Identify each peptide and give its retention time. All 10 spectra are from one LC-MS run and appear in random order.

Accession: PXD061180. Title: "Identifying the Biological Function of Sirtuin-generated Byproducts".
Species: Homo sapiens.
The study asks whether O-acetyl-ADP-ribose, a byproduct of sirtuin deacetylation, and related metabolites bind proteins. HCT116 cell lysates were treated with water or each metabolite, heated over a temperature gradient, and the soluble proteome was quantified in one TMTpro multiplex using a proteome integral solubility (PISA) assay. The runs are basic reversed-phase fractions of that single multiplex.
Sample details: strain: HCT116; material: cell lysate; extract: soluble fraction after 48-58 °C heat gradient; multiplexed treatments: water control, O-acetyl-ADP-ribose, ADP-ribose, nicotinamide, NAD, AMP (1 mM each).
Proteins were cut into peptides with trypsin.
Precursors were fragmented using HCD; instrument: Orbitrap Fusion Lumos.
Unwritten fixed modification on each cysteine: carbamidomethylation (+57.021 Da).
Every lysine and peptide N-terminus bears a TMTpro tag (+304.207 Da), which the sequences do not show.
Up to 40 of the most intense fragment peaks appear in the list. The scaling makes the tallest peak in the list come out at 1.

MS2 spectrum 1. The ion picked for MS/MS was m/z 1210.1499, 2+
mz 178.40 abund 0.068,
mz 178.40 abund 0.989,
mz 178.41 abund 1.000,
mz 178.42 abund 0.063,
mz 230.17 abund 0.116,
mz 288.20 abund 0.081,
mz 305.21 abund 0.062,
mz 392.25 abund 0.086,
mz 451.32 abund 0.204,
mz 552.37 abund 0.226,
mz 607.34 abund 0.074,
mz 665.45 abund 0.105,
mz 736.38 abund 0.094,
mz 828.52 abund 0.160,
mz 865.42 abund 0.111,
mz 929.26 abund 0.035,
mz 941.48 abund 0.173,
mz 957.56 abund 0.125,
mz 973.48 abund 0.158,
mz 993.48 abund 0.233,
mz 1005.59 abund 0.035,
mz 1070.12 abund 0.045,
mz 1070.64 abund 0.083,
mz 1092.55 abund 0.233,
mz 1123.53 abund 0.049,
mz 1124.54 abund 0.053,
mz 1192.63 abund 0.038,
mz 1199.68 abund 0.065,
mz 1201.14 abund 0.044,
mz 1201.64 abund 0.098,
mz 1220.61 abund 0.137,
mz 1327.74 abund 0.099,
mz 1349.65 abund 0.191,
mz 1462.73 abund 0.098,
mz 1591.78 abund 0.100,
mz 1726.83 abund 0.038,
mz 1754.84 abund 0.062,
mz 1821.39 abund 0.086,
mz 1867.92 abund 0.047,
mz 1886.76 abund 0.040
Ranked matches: {"STNEEQVQEIEYLTK": 0.99}
Matched peaks:
  305.21 whole tag
  392.25 b1
  451.32 y1
  552.37 y2
  607.34 b3
  665.45 y3
  736.38 b4
  828.52 y4
  865.42 b5
  957.56 y5
  993.48 b6
  1070.64 y6
  1092.55 b7
  1199.68 y7
  1201.14 prec-H2O++
  1201.64 prec-NH3++
  1220.61 b8
  1327.74 y8
  1349.65 b9
  1462.73 b10
  1591.78 b11
  1754.84 b12
  1867.92 b13
RT: 51.4 min

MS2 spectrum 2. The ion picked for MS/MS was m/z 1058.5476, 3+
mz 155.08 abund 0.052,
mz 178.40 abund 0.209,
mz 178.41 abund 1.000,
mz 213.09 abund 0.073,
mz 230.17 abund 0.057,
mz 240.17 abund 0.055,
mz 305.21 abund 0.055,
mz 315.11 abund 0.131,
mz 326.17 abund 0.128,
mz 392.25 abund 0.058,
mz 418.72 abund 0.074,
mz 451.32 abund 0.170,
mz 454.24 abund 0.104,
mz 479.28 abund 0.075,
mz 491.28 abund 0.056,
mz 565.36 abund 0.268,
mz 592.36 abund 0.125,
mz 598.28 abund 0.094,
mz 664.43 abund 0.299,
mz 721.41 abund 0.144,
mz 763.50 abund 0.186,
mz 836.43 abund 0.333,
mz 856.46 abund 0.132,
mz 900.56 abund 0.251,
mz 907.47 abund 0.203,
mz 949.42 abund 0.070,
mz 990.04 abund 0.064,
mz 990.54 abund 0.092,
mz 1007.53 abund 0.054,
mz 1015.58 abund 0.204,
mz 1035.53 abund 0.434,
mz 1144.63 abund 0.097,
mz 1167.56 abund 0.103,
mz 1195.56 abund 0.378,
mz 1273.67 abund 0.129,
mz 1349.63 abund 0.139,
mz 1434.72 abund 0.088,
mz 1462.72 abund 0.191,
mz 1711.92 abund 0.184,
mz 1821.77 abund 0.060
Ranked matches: {"SSIEDAQCPGLPDLIEEN[+0.9840]HVVNK": 0.99}
Matched peaks:
  155.08 internal PG
  213.09 internal PD
  305.21 whole tag
  315.11 internal CPG
  326.17 internal LPD
  392.25 b1
  451.32 y1
  479.28 b2
  565.36 y2
  592.36 b3
  664.43 y3
  721.41 b4
  763.50 y4
  836.43 b5
  856.46 y12++
  900.56 y5
  907.47 b6
  990.04 y15++
  990.54 y15++ 13C
  1007.53 a7
  1015.58 y6
  1035.53 b7
  1144.63 y7
  1167.56 a8
  1195.56 b8
  1273.67 y8
  1349.63 b10
  1434.72 a11
  1462.72 b11
  1711.92 y12
RT: 62.7 min

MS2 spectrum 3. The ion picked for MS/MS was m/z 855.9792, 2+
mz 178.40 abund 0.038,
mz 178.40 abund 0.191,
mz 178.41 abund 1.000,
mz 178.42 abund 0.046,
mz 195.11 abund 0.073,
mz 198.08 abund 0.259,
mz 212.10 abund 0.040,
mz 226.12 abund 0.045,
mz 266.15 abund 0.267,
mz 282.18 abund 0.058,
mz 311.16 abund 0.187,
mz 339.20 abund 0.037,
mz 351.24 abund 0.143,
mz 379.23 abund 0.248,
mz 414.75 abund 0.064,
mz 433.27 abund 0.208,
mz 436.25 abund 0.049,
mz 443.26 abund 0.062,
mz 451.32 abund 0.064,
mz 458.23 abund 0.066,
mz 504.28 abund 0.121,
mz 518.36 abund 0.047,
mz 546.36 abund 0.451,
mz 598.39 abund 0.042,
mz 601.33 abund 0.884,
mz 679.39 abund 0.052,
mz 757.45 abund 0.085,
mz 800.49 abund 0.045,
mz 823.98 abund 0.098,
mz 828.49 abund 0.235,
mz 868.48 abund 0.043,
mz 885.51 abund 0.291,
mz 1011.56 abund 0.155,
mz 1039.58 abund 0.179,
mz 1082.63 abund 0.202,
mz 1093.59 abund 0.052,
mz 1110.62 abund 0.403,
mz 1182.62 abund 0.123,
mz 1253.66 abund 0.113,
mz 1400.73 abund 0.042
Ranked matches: {"QLPNAGPGAPPALGF": 0.99}
Matched peaks:
  195.11 internal PP
  212.10 internal PN
  226.12 internal AGP
  266.15 internal APP
  282.18 internal PAL
  339.20 internal PALG
  379.23 internal PPAL
  433.27 b1
  436.25 internal PPALG
  504.28 y5
  518.36 a2
  546.36 b2
  601.33 y6
  757.45 b4
  800.49 a5
  828.49 b5
  868.48 b6-NH3
  885.51 b6
  1039.58 b8
  1082.63 a9
  1093.59 b9-NH3
  1110.62 b9
RT: 75.0 min

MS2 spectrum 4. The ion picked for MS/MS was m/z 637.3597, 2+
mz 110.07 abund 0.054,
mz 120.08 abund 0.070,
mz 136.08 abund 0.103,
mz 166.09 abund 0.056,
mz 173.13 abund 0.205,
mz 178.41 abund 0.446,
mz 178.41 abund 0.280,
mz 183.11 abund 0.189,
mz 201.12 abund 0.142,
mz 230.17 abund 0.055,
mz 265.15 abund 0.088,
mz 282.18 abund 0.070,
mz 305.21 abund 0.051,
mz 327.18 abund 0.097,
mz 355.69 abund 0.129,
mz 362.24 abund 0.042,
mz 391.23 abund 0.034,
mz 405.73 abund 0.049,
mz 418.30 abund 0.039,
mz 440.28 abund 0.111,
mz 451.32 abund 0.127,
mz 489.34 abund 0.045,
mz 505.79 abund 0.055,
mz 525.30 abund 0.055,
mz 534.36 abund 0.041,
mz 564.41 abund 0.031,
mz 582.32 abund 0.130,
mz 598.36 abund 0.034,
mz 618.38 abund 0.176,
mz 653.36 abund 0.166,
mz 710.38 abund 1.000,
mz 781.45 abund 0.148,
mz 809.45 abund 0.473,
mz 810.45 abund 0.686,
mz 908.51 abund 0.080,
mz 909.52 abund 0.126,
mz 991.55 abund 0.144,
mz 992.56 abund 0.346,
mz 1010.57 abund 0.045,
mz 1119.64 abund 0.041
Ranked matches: {"GYGAGVVTVF": 0.99}
Matched peaks:
  120.08 imm F
  136.08 imm Y
  166.09 y1
  265.15 y2
  305.21 whole tag
  362.24 b1
  525.30 b2
  582.32 b3
  653.36 b4
  710.38 b5
  781.45 a6
  809.45 b6
  908.51 b7
  991.55 b8-H2O
RT: 69.9 min

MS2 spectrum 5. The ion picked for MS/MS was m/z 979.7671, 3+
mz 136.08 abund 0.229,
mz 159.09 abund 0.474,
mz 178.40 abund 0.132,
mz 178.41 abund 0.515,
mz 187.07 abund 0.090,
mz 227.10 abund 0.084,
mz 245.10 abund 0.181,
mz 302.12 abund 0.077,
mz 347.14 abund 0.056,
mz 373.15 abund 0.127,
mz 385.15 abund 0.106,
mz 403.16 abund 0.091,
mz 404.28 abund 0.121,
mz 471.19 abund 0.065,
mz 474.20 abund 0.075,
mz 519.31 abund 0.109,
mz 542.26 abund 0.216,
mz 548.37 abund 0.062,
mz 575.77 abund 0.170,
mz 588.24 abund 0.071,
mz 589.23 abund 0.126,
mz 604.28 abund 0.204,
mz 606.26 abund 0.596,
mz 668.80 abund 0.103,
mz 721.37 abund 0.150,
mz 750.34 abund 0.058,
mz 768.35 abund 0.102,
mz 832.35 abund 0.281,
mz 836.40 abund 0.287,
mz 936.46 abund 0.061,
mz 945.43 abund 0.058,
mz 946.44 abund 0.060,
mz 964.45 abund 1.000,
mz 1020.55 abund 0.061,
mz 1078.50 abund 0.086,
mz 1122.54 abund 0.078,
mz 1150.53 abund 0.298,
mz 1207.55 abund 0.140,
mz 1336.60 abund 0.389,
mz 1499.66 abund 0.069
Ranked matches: {"VDSDDQWGEYSCVFLPEPM[+15.9949]GTAN": 0.98}
Matched peaks:
  136.08 imm Y
  159.09 imm W
  187.07 y2-NH3
  227.10 internal PE
  245.10 internal PM[+15.9949]
  302.12 internal PM[+15.9949]G
  347.14 internal SCV
  373.15 internal WGE
  403.16 internal PM[+15.9949]GT
  404.28 b1
  471.19 internal PEPM[+15.9949]
  474.20 internal PM[+15.9949]GTA
  519.31 b2
  542.26 y6-CH4SO
  588.24 y6-H2O
  589.23 y6-NH3
  606.26 y6
  721.37 b4
  768.35 y8-CH4SO
  832.35 y8
  836.40 b5
  936.46 a6
  945.43 y9
  946.44 b6-H2O
  964.45 b6
  1122.54 a7
  1150.53 b7
  1207.55 b8
  1336.60 b9
  1499.66 b10
RT: 83.0 min

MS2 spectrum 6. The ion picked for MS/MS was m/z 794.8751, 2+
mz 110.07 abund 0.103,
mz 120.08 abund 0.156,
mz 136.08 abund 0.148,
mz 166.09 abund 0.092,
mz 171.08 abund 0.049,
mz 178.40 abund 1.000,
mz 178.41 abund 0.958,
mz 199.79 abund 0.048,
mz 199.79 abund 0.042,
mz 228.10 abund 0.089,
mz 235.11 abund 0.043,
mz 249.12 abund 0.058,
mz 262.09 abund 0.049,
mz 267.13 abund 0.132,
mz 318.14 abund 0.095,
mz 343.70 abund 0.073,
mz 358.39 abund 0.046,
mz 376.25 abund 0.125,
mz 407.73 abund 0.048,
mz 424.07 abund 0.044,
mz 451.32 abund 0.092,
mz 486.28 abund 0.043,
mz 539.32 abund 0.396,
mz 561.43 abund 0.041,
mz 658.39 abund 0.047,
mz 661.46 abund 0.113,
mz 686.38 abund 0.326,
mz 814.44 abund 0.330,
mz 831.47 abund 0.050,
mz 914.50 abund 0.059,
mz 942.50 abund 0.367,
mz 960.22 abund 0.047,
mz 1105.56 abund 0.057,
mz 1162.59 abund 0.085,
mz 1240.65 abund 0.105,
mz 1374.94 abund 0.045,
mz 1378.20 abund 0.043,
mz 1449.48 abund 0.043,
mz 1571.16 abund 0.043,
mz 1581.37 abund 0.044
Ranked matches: {"AYFQQYGCTF": 0.99}
Matched peaks:
  120.08 imm F
  136.08 imm Y
  166.09 y1
  249.12 y2-H2O
  262.09 internal CT
  267.13 y2
  376.25 b1
  539.32 b2
  658.39 a3
  686.38 b3
  814.44 b4
  914.50 a5
  942.50 b5
  1105.56 b6
  1162.59 b7
RT: 55.2 min

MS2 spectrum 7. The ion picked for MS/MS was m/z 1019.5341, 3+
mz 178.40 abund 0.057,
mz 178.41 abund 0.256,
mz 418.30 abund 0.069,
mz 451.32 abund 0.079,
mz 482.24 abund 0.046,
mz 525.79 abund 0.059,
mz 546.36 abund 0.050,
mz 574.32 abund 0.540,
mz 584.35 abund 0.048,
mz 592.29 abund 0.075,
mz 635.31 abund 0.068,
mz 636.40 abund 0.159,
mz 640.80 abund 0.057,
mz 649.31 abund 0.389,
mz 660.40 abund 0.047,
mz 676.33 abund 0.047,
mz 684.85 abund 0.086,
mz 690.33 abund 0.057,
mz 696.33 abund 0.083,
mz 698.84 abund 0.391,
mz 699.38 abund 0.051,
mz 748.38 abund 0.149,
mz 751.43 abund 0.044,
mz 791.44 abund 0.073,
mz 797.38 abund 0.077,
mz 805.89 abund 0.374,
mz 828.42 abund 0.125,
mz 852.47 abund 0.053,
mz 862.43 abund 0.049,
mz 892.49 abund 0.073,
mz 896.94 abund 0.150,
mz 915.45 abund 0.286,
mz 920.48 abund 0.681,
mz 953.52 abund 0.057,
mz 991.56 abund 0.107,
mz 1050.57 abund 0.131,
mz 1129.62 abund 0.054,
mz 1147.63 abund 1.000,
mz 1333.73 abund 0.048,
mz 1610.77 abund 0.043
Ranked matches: {"AAHDESPGNNVVDISVPPTTDGQK": 0.99}
Matched peaks:
  451.32 y1
  482.24 internal PGNNV
  525.79 y7++
  574.32 y8++
  584.35 b3
  592.29 b9++
  636.40 y3
  640.80 b10-NH3++
  649.31 b10++
  690.33 b11-NH3++
  698.84 b11++
  699.38 b4
  748.38 b12++
  751.43 y4
  797.38 b13-NH3++
  805.89 b13++
  828.42 b5
  852.47 y5
  862.43 b14++
  896.94 b15-H2O++
  915.45 b6
  953.52 y6
  1050.57 y7
  1129.62 y8-H2O
  1147.63 y8
  1333.73 y10
  1610.77 b13
RT: 32.8 min

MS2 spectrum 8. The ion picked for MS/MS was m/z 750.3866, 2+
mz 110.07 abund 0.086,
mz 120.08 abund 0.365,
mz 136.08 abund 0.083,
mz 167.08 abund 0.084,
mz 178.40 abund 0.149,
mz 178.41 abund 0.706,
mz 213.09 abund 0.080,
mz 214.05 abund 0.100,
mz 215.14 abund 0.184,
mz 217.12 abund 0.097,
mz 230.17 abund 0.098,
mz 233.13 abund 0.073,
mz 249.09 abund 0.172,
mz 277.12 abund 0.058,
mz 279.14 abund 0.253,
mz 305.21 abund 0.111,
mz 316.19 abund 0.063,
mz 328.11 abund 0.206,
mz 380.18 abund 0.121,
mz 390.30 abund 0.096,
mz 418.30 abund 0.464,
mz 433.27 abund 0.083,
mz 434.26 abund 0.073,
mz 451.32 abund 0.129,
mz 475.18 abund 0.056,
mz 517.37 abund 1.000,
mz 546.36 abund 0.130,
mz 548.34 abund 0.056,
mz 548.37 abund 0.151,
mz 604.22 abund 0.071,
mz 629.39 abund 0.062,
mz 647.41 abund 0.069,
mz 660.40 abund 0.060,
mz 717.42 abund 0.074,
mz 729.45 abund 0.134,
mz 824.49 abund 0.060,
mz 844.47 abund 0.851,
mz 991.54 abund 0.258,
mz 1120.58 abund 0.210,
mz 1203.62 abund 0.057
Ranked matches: {"IVPDDFETM[+15.9949]L": 0.99}
Matched peaks:
  120.08 imm F
  213.09 internal PD
  215.14 y2-CH4SO
  249.09 internal TM[+15.9949]
  277.12 internal FE
  279.14 y2
  305.21 whole tag
  316.19 y3-CH4SO
  328.11 internal PDD
  380.18 y3
  390.30 a1
  418.30 b1
  475.18 internal PDDF
  517.37 b2
  604.22 internal PDDFE
  729.45 b4
  844.47 b5
  991.54 b6
  1120.58 b7
  1203.62 b8-H2O
RT: 82.5 min

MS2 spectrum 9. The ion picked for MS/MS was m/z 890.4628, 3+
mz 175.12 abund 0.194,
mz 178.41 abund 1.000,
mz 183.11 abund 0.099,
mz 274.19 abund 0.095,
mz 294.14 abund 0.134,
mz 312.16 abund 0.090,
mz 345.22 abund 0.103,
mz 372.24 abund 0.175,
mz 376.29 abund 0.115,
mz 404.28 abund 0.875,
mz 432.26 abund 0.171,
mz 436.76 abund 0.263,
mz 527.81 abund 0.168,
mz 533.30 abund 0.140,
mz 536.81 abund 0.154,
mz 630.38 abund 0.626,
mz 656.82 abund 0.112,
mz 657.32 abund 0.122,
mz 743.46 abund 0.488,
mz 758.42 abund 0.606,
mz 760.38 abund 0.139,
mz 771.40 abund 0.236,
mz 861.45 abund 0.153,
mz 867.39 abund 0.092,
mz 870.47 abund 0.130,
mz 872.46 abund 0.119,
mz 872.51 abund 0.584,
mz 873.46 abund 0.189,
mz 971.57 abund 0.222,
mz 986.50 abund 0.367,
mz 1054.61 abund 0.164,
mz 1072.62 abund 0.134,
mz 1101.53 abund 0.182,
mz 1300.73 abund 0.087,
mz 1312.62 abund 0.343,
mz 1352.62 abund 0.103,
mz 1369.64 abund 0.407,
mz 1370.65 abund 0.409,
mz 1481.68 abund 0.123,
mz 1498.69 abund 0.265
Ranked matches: {"VPEIEVTVEGPNN[+0.9840]NNPQTSAVR": 0.95}
Matched peaks:
  175.12 y1
  274.19 y2
  345.22 y3
  376.29 a1
  404.28 b1
  432.26 y4
  533.30 y5
  630.38 b3
  656.82 y12++
  657.32 y12++ 13C
  743.46 b4
  758.42 y7
  872.46 y8
  872.51 b5
  971.57 b6
  986.50 y9
  1054.61 b7-H2O
  1072.62 b7
  1101.53 y10
  1300.73 b9
  1312.62 y12
  1352.62 y13-NH3
  1369.64 y13
  1370.65 y13 13C
  1498.69 y14
RT: 52.4 min

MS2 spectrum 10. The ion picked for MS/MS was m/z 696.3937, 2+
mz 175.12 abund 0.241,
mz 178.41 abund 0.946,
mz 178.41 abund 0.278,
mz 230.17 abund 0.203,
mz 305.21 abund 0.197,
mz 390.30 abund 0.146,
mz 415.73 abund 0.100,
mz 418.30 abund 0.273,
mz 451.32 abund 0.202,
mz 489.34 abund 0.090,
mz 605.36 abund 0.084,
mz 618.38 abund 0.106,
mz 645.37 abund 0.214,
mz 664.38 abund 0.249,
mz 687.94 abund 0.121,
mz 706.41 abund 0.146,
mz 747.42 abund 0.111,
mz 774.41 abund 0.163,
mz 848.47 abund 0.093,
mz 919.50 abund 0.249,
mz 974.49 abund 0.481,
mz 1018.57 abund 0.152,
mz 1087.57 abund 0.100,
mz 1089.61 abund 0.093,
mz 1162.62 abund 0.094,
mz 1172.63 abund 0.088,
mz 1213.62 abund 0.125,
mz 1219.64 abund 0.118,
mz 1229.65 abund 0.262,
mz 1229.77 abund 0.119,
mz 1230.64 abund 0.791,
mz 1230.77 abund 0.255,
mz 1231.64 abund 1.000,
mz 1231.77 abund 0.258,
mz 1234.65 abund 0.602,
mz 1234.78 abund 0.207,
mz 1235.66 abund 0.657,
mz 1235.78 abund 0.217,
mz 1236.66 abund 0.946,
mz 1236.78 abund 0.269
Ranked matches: {"IAEETAVAQR": 0.99}
Matched peaks:
  175.12 y1
  305.21 whole tag
  390.30 a1
  418.30 b1
  489.34 b2
  618.38 b3
  645.37 y6
  747.42 b4
  774.41 y7
  848.47 b5
  919.50 b6
  974.49 y9
  1018.57 b7
  1089.61 b8
RT: 14.2 min